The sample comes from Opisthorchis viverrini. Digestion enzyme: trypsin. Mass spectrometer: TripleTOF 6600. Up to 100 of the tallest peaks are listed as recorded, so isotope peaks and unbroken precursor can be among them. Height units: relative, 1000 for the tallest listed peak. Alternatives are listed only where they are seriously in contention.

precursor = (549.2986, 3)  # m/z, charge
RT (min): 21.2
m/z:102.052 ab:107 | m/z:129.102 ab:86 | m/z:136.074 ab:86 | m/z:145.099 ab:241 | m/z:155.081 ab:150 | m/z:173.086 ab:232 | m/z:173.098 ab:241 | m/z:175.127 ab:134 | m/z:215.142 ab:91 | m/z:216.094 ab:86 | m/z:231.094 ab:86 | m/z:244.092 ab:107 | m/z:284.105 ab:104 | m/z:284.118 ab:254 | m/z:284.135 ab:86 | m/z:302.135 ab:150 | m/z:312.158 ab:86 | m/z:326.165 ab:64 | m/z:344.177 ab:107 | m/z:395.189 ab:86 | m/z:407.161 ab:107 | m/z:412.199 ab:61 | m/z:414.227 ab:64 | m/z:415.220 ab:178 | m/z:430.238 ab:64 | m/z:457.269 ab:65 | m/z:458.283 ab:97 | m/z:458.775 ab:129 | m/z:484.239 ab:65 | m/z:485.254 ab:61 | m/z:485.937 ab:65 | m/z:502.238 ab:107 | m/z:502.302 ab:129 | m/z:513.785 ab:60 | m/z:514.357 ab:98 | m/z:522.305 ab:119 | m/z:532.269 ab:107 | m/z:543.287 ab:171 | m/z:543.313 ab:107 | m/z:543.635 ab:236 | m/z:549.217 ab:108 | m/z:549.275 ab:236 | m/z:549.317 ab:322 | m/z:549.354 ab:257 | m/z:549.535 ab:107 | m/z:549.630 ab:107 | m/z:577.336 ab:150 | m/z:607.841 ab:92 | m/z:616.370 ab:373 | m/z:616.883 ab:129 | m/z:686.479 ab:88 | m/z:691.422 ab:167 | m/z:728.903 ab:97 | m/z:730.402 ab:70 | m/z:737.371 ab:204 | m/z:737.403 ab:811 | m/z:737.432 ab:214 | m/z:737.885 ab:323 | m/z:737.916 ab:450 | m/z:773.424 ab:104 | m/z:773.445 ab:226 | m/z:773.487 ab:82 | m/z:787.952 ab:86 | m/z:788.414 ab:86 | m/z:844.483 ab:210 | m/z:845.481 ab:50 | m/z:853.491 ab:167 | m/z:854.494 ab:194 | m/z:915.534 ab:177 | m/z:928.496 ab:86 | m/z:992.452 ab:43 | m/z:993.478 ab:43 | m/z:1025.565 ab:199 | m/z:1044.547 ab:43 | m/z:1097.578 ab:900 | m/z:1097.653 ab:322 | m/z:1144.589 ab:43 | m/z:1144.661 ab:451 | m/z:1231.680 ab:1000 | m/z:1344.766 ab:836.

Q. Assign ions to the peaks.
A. 502.30 -> y4 | 915.53 -> y9 | 522.31 -> y10(2+) +Q | 1144.66 -> y11 +T | 1231.68 -> y12 +S | 1344.77 -> y13 +L | 737.40 -> y14(2+) +E | 302.14 -> b3 +ATE | 415.22 -> b4 +L | 1144.59 -> b12 | 513.79 -> y10-17(2+) | 607.84 -> y12-17(2+) | 728.90 -> y14-17(2+) | 155.08 -> b2-18 | 484.24 -> b5-18 | 145.10 -> a2 | 543.64 -> precursor-17(3+)

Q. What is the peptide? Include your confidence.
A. ATELSTQAASLAAQKR (prob. 99%)

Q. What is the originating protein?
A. Myosin head (T265_09952, A0A074Z8A5), residues 1682 to 1697 (not unique: other genes encoding it, 1).

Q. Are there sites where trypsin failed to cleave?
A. 1 altogether: after K15.

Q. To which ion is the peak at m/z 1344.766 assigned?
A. m/z 1344.766 is due to y13, that is, the last 13 residues (LSTQAASLAAQKR), charge 1+.

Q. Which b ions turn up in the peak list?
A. b3, b4 and b12.